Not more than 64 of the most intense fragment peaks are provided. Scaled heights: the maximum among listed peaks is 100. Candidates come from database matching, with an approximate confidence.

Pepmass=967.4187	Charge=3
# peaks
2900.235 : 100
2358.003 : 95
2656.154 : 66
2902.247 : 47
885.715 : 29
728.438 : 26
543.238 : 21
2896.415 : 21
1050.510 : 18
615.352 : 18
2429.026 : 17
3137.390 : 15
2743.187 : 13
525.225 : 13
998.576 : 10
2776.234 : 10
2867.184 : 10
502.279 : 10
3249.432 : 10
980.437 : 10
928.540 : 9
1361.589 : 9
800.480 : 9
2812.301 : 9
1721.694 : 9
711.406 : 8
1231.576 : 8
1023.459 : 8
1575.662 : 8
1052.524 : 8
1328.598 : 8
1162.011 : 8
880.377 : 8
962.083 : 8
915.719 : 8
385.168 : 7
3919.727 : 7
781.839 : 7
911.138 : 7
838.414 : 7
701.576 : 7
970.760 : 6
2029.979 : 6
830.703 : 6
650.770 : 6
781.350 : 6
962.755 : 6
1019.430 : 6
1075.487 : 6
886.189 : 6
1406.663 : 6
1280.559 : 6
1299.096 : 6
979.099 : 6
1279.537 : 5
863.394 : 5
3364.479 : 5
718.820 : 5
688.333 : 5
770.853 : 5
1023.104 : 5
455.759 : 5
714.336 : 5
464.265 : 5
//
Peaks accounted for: 838.414 is y7, 1050.510 is y9, 2358.003 is y20, 2429.026 is y21, 1279.537 is y22(2+), 885.715 is y23(3+), 543.238 is b6, 781.350 is b15(2+), 1721.694 is b16, 525.225 is b6-H2O, 2900.235 is prec, 385.168 is internal SPEA
Top hit: GTSPEAPSTC[+57.0215]KEGC[+57.0215]VC[+57.0215]EPDYVLSNDK (90%)
Modifications: carbamidomethylation on C10, carbamidomethylation on C14 and carbamidomethylation on C16
Calculated mass: 2899.2310 Da
Mass error: +1.1 ppm
Matched intensity: 38%
Bond coverage: 8 of 25
Protein match: Zonadhesin (Zan, E9PWQ7)
Order taken from the database: G1-S3, P7-V15, P18-D19, Y20-K26

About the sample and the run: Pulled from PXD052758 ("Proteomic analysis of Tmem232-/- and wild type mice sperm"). Organism of origin: Mus musculus. The peptides result from digestion with trypsin. The data come from timsTOF Pro. Peaks come from MaxQuant's processed lists, in which most multiply charged fragments are given as 1+.